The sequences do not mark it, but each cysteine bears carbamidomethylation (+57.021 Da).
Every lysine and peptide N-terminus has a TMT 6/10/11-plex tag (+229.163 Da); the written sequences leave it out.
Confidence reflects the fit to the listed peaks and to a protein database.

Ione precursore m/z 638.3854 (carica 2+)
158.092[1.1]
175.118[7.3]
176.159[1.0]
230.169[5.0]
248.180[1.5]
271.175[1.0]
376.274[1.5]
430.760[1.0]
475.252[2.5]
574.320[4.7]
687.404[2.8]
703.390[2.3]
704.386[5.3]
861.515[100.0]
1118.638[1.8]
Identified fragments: tag ion = 230.169; y1 = 376.274
Putative peptide: AAQIEASK
Confidence: 60%
Could also be: another sequence or form, probability 40%

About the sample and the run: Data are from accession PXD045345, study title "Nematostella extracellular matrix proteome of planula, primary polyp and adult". The sample originates from Nematostella vectensis. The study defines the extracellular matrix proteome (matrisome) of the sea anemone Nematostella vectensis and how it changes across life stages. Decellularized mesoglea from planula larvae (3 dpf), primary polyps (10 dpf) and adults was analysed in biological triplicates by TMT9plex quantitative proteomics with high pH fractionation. Experimental condition: material: decellularized mesoglea (extracellular matrix). Cleaved with trypsin. For these measurements the instrument was Q Exactive.